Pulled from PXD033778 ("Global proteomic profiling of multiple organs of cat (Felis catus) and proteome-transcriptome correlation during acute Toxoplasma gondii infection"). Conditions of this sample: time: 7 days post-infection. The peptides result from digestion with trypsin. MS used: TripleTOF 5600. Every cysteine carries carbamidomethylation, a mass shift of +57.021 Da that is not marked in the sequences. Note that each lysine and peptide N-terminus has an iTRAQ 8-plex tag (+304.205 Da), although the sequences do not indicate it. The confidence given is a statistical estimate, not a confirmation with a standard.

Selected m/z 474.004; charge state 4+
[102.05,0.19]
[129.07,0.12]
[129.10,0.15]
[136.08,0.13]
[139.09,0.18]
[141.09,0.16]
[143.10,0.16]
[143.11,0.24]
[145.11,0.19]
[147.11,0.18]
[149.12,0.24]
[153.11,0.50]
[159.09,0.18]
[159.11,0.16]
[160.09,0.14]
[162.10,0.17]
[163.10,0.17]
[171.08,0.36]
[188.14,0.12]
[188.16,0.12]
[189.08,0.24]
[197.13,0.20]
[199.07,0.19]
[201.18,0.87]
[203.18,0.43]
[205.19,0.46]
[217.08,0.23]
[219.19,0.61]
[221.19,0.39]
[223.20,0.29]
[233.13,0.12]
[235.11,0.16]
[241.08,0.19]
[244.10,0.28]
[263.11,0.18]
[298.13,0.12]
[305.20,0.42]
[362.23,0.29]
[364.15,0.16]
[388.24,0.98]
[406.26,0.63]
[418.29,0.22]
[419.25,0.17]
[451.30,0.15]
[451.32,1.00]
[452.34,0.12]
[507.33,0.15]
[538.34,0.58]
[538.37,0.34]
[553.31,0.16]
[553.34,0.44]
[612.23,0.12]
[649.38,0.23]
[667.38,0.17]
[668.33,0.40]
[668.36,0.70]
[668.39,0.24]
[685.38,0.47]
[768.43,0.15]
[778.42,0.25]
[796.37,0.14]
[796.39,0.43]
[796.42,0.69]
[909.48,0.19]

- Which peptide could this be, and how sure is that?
  - TFDQLTSEESK, probability 99%

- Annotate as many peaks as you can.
  451.32	y1+
668.36	b3+
796.42	b4+
406.26	b1+
538.34	y2+
553.34	b2+
778.42	y4-H2O+
649.38	y3-H2O+
909.48	b5+
102.05	imm(E)
667.38	y3+

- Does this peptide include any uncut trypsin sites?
  No missed cleavages.

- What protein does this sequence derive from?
  EF-hand domain-containing protein (RCN1, A0ABI7XJI8), residues 71 to 81.

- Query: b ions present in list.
  b1, b2, b3, b4 and b5.

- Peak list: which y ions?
  y1, y2 and y3.